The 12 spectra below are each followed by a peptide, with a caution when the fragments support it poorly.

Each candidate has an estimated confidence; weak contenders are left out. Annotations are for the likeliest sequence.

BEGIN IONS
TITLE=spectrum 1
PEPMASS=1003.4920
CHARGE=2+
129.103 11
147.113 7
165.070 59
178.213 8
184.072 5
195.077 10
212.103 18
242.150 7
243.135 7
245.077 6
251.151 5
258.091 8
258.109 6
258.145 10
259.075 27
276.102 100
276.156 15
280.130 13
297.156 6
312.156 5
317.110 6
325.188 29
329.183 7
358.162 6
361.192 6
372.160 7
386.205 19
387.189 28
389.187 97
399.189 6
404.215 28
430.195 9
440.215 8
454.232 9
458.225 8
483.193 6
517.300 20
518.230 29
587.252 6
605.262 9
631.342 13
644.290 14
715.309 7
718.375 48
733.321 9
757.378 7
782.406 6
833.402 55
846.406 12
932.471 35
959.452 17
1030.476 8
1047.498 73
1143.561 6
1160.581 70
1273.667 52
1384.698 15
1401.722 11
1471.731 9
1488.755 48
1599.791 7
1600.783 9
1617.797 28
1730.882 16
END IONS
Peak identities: [(129.103, "y1-H2O"), (147.113, "y1"), (212.103, "b2-CH4SO"), (242.150, "int. QL"), (243.135, "int. LE"), (258.091, "b2-H2O"), (258.109, "int. QE"), (258.145, "y2-H2O"), (259.075, "b2-NH3"), (276.102, "b2"), (276.156, "y2"), (317.110, "int. DSN"), (325.188, "b3-CH4SO"), (329.183, "int. SQL"), (361.192, "a3"), (372.160, "b3-NH3"), (386.205, "y3-H2O"), (387.189, "y3-NH3"), (389.187, "b3"), (404.215, "y3"), (430.195, "int. DSNI"), (454.232, "b4-CH4SO"), (458.225, "y8-NH3++"), (517.300, "y4"), (518.230, "b4"), (587.252, "b5-H2O"), (605.262, "b5"), (631.342, "y5"), (715.309, "b6-H2O"), (718.375, "y6"), (733.321, "b6"), (782.406, "b7-CH4SO"), (833.402, "y7"), (846.406, "b7"), (932.471, "y8"), (1030.476, "y9-NH3"), (1047.498, "y9"), (1143.561, "y10-NH3"), (1160.581, "y10"), (1273.667, "y11"), (1384.698, "y12-NH3"), (1401.722, "y12"), (1488.755, "y13"), (1599.791, "y14-H2O"), (1600.783, "y14-NH3"), (1617.797, "y14")]
Sequence: M[Oxidation]QLESQLLDVDSNIQEK (prob. 0.99)
PTMs: oxidation on M1
Chemical formula: C83H140N22O33S
Bond coverage: 15 of 16
Order not fixed by the main ion series: M1-Q2

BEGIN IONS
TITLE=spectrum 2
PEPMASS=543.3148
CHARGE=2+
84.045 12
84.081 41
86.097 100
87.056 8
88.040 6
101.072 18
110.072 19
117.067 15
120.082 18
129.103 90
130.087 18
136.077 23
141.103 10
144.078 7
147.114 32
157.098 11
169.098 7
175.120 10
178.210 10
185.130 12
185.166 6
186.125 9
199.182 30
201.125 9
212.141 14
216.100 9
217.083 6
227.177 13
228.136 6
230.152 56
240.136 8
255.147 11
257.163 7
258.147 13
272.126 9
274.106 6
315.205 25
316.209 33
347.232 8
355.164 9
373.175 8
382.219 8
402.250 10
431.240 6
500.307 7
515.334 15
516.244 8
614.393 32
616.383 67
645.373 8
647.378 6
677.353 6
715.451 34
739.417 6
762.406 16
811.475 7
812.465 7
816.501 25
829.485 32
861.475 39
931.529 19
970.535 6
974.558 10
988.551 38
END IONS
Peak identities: none
Sequence: unidentified

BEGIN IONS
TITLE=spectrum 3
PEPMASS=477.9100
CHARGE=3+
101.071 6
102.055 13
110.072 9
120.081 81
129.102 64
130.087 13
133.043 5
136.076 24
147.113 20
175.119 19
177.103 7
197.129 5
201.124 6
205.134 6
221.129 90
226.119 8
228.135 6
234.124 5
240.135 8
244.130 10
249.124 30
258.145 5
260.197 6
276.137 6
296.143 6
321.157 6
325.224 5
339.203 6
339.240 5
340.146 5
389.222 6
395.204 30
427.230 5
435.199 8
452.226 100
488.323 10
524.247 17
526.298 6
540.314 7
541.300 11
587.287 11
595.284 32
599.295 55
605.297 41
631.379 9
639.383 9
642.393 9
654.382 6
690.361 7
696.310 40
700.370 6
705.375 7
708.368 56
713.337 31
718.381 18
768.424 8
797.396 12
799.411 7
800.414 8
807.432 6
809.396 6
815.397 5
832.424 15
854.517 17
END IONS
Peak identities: [(102.055, "immonium E"), (120.081, "immonium F"), (136.076, "immonium Y"), (175.119, "y1"), (201.124, "int. LS"), (228.135, "int. LN"), (276.137, "b2"), (321.157, "y2-NH3"), (325.224, "b3-CH4SO"), (389.222, "b3"), (395.204, "y3"), (435.199, "y4-NH3"), (452.226, "y4"), (541.300, "b5-CH4SO"), (587.287, "b5-H2O"), (599.295, "y5"), (605.297, "b5"), (654.382, "b6-CH4SO"), (696.310, "y6-NH3"), (700.370, "b6-H2O"), (713.337, "y6"), (718.381, "b6"), (768.424, "b7-CH4SO"), (809.396, "y7-NH3"), (815.397, "b7-NH3"), (832.424, "b7")]
Sequence: KM[Oxidation]LSELNFGGYR selected as M+1 (prob. 0.99)
PTMs: oxidation on M2
Chemical formula: C63H99N17O19S
Bond coverage: 8 of 11
Order not fixed by the main ion series: K1-M2, S4-E5, G10-Y11

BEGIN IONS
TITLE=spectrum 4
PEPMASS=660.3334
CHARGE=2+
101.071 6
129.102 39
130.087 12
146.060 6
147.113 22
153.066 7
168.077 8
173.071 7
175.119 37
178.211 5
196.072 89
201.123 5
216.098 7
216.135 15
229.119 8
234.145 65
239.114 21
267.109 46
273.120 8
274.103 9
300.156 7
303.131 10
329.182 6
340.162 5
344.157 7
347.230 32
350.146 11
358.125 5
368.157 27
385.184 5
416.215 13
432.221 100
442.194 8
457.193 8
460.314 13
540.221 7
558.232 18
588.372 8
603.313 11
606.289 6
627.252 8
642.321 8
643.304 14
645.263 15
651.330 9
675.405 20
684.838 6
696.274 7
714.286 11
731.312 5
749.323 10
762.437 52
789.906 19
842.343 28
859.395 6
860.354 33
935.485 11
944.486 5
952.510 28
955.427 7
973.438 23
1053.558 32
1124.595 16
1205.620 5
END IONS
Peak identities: [(129.102, "y1-H2O"), (130.087, "y1-NH3"), (147.113, "y1"), (216.135, "y2-H2O"), (234.145, "y2"), (347.230, "y3"), (460.314, "y4"), (651.330, "p-H2O++"), (842.343, "b7-H2O"), (860.354, "b7"), (955.427, "b8-H2O"), (973.438, "b8")]
Sequence: N[Deamidated]C[Carbamidomethyl]N[Deamidated]NEILILSK (prob. 0.35) / N[Deamidated]C[Carbamidomethyl]NN[Deamidated]EILILSK (prob. 0.25) / NC[Carbamidomethyl]N[Deamidated]N[Deamidated]EILILSK (prob. 0.25)
The site of the modification is ambiguous.

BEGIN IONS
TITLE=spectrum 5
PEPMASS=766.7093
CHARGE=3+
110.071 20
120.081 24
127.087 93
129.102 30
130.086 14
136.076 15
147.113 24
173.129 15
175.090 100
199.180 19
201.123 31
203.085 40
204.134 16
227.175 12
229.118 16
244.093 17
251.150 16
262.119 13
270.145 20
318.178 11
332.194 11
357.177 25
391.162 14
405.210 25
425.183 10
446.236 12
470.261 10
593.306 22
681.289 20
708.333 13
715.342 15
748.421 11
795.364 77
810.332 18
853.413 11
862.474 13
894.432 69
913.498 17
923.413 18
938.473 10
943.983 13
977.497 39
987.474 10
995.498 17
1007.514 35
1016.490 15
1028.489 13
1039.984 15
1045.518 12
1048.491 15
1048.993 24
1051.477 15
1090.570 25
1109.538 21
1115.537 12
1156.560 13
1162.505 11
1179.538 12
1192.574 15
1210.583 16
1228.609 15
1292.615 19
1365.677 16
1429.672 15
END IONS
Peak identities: [(120.081, "immonium F"), (129.102, "y1-H2O"), (130.086, "y1-NH3"), (147.113, "y1"), (173.129, "a2"), (201.123, "b2"), (270.145, "b3-H2O"), (332.194, "y3"), (357.177, "b4-H2O"), (446.236, "y4"), (470.261, "b5-H2O"), (593.306, "y5"), (708.333, "y6"), (795.364, "y7"), (894.432, "y8"), (1007.514, "y9"), (1039.984, "y19-H2O++"), (1048.993, "y19++")]
Sequence: ISSSILDANNQM[Oxidation]IVSDFNNAK selected as M+1 (prob. 0.85)
PTMs: oxidation on M12
Chemical formula: C96H157N27O36S
Bond coverage: 9 of 20
Order not fixed by the main ion series: I1-S2, S3-M12, N19-A20

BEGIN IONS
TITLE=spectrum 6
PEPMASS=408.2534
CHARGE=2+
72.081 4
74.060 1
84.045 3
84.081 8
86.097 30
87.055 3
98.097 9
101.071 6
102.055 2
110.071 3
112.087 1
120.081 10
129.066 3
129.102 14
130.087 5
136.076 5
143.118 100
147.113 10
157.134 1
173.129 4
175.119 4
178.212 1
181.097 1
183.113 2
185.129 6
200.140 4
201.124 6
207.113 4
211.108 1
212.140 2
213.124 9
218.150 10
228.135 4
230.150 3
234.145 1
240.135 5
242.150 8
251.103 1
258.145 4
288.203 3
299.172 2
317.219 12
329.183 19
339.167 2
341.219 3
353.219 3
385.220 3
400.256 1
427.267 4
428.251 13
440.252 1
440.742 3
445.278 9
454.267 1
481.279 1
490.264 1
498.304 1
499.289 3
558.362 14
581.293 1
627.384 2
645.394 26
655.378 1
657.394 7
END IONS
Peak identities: [(84.045, "immonium Q-NH3"), (84.081, "immonium K-NH3"), (86.097, "immonium L/I"), (101.071, "immonium Q"), (143.118, "a1"), (173.129, "int. SI-CO"), (183.113, "int. SI-H2O"), (201.124, "int. SI"), (230.150, "a2"), (240.135, "b2-H2O"), (242.150, "int. IQ"), (258.145, "b2"), (317.219, "y3"), (329.183, "int. SIQ"), (353.219, "b3-H2O"), (427.267, "y4-H2O"), (428.251, "y4-NH3"), (445.278, "y4"), (481.279, "b4-H2O"), (499.289, "b4"), (558.362, "y5"), (627.384, "b5"), (645.394, "y6")]
Sequence: [Acetyl]-KSIQKGL (prob. 0.99)
PTMs: acetylation on the N-terminus
Chemical formula: C36H66N10O11
Bond coverage: 5 of 6
Order not fixed by the main ion series: G6-L7

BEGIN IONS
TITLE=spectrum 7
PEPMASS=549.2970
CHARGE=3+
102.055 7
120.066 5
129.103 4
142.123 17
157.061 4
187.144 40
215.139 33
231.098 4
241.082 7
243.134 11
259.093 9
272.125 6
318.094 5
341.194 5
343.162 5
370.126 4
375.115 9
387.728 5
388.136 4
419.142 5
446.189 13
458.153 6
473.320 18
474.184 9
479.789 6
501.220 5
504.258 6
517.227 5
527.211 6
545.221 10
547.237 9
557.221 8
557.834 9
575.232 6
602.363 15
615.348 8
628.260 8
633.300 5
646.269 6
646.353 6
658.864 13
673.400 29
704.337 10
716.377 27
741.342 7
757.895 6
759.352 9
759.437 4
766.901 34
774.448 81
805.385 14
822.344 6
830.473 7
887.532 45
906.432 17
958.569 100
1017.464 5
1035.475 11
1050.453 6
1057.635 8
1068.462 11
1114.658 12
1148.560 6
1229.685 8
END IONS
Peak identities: [(102.055, "immonium E"), (129.103, "y1-H2O"), (187.144, "int. IT-CO"), (215.139, "int. IT"), (272.125, "int. DGV"), (343.162, "int. DGVA"), (387.728, "y7++"), (473.320, "y4"), (479.789, "y9++"), (557.834, "y11++"), (602.363, "y5"), (615.348, "y12++"), (658.864, "y13++"), (673.400, "y6"), (774.448, "y7"), (887.532, "y8"), (958.569, "y9"), (1057.635, "y10"), (1114.658, "y11"), (1229.685, "y12")]
Sequence: [Acetyl]-VWSDGVAITAEGIRK selected as M+2 (prob. 0.99)
PTMs: acetylation on the N-terminus
Chemical formula: C73H118N20O23
Bond coverage: 10 of 14
Order not fixed by the main ion series: V1-W2, G12-K15

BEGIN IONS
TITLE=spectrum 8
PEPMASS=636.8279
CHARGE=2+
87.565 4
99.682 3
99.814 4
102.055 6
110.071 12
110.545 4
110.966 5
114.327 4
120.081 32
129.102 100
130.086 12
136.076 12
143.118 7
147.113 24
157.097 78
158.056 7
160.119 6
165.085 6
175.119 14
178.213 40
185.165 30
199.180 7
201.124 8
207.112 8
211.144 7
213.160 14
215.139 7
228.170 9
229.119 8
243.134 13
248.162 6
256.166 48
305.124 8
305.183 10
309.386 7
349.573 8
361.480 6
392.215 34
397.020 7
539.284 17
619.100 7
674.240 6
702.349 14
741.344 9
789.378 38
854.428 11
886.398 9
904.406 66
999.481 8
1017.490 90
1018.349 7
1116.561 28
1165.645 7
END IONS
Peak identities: [(120.081, "immonium F"), (129.102, "y1-H2O"), (130.086, "y1-NH3"), (136.076, "immonium Y"), (147.113, "y1"), (185.165, "int. VL-CO"), (201.124, "int. LD-CO"), (213.160, "int. VL"), (229.119, "int. LD"), (248.162, "y2"), (305.183, "y3"), (392.215, "y4"), (539.284, "y5"), (702.349, "y6"), (789.378, "y7"), (886.398, "y8-H2O"), (904.406, "y8"), (999.481, "y9-H2O"), (1017.490, "y9"), (1116.561, "y10")]
Sequence: [Acetyl]-LVLDSYFSGTK selected as M+1 (prob. 0.99)
PTMs: acetylation on the N-terminus
Chemical formula: C59H90N12O19
Bond coverage: 10 of 10
Order not fixed by the main ion series: none

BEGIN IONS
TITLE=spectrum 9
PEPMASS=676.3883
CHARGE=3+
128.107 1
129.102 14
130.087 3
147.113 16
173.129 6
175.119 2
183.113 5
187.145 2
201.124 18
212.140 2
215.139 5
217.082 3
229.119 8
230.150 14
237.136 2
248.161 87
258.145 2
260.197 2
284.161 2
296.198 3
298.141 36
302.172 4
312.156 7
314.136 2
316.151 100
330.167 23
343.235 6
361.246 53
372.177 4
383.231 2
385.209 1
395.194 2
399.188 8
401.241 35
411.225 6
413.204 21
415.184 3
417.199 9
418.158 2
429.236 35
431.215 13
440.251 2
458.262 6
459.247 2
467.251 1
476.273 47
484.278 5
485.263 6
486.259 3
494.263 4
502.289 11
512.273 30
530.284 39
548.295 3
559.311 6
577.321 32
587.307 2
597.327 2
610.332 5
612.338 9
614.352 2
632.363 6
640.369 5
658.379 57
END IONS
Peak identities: none
Sequence: no peptide assigned

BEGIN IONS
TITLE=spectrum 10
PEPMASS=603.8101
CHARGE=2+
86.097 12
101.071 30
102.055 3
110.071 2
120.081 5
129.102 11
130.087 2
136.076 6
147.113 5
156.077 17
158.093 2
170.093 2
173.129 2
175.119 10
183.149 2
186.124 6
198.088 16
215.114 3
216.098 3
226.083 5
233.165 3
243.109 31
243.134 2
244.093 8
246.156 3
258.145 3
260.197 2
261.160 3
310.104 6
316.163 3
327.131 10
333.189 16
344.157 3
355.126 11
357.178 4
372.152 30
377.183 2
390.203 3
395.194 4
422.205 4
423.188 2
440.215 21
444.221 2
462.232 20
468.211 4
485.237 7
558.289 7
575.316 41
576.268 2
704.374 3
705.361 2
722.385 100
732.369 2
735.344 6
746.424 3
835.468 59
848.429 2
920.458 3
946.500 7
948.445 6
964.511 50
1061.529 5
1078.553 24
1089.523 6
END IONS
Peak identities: none
Sequence: unknown

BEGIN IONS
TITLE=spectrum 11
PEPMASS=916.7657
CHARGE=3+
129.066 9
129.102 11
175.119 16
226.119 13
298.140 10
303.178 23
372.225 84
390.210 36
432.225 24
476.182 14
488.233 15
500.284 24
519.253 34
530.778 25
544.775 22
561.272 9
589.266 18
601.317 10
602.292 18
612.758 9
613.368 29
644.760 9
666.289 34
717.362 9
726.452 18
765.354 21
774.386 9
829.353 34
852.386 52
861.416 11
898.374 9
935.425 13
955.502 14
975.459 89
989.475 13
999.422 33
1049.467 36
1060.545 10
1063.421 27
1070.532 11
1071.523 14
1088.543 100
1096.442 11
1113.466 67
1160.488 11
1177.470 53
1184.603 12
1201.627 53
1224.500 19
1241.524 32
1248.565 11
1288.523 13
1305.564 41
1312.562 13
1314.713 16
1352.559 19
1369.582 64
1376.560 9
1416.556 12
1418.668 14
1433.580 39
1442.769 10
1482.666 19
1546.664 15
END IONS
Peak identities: [(129.066, "int. GA"), (175.119, "y1"), (298.140, "b3-H2O"), (303.178, "y3"), (390.210, "y4"), (476.182, "b4"), (488.233, "b9++"), (519.253, "y5"), (544.775, "b10++"), (561.272, "a5"), (589.266, "b5"), (601.317, "b11++"), (602.292, "y6-CH4SO"), (666.289, "y6"), (717.362, "b6"), (765.354, "y7-CH4SO"), (774.386, "b7"), (829.353, "y7"), (852.386, "y8-CH4SO"), (861.416, "b8"), (898.374, "y8-H2O"), (935.425, "y17-NH3++"), (975.459, "b9"), (999.422, "y9-CH4SO"), (1060.545, "a10"), (1063.421, "y9"), (1070.532, "b10-H2O"), (1071.523, "b10-NH3"), (1088.543, "b10"), (1113.466, "y10-CH4SO"), (1177.470, "y10"), (1184.603, "b11-NH3"), (1201.627, "b11"), (1241.524, "y11-CH4SO"), (1312.562, "y12-CH4SO"), (1314.713, "b12"), (1369.582, "y13-CH4SO"), (1376.560, "y12"), (1416.556, "y13-NH3"), (1433.580, "y13"), (1442.769, "b14"), (1482.666, "y14-CH4SO"), (1546.664, "y14")]
Sequence: VSEC[Carbamidomethyl]IKGSNILLGAQNM[Oxidation]SYM[Oxidation]ESGAR selected as M+1 (prob. 0.99)
PTMs: carbamidomethylation on C4, oxidation on M17 and oxidation on M20
Chemical formula: C112H187N33O41S3
Bond coverage: 19 of 24
Order not fixed by the main ion series: V1-C4, M17-S18, G23-A24

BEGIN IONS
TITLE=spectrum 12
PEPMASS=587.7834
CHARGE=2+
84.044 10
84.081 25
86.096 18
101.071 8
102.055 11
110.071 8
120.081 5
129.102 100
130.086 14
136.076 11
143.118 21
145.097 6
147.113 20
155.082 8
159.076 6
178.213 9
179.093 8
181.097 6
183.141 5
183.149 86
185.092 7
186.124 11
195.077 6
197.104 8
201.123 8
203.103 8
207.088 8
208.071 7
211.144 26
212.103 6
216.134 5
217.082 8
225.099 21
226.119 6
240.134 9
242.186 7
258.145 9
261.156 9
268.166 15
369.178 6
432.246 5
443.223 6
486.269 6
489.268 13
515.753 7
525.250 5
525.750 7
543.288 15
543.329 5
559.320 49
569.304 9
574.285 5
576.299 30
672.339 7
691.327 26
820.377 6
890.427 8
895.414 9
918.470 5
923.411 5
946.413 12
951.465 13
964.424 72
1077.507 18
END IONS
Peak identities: none
Sequence: no peptide assigned

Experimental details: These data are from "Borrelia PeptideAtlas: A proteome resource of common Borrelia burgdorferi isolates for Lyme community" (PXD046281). This one is from Borreliella burgdorferi. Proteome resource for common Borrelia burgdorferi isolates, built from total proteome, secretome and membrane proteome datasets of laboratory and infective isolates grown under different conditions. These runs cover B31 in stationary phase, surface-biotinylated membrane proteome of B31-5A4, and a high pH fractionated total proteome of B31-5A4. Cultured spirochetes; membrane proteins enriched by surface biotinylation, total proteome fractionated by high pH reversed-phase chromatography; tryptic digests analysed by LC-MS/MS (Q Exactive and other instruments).